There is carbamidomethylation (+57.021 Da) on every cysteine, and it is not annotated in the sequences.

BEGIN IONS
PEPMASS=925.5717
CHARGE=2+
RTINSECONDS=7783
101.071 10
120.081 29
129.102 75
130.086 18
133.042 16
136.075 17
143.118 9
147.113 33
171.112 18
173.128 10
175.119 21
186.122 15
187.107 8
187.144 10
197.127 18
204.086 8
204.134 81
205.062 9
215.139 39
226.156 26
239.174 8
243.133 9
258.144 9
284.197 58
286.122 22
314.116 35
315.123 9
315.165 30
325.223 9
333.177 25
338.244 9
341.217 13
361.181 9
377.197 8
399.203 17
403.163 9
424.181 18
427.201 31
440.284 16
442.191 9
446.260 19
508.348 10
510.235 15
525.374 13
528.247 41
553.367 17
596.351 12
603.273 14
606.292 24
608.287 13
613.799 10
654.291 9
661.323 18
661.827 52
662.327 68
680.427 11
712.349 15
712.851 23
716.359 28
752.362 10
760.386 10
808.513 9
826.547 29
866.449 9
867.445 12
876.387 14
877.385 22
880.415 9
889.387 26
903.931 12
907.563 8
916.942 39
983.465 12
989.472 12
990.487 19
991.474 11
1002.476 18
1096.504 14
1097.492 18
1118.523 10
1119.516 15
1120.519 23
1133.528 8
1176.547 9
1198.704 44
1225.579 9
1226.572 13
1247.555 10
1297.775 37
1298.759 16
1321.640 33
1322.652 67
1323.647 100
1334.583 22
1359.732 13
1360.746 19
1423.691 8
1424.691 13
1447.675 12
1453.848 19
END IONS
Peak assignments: 129.102 y(1)-H2O | 130.086 y(1)-NH3 | 143.118 a(2) | 147.113 y(1) | 171.112 b(2) | 284.197 b(3) | 525.374 a(6) | 553.367 b(6) | 826.547 y(7) | 1198.704 y(11) | 1297.775 y(12) | 1453.848 y(14)
Best candidate: GILLGVVGTDVPVKELLK
Match confidence: 90%
Modified residues: none
Elemental formula: C86H152N20O24
Monoisotopic mass: 1849.1288 Da
Mass error: +0.0 ppm
Bonds covered: 7 of 17
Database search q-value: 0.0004
Source protein: Voltage-dependent calcium channel subunit alpha-2/delta-3 (Cacna2d3, Q9Z1L5)
Residues: 494-511
Organism: Mus musculus
Measured neutral mass: 1849.129 Da
Order not fixed by the main ion series: G1-I2, G5-V6, G8-V11, P12-L17

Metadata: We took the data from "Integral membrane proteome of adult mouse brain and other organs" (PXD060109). Species sampled: Mus musculus. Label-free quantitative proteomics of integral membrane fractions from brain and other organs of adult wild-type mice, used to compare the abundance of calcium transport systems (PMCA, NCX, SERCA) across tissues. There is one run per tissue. Enzymatic digestion was performed using trypsin.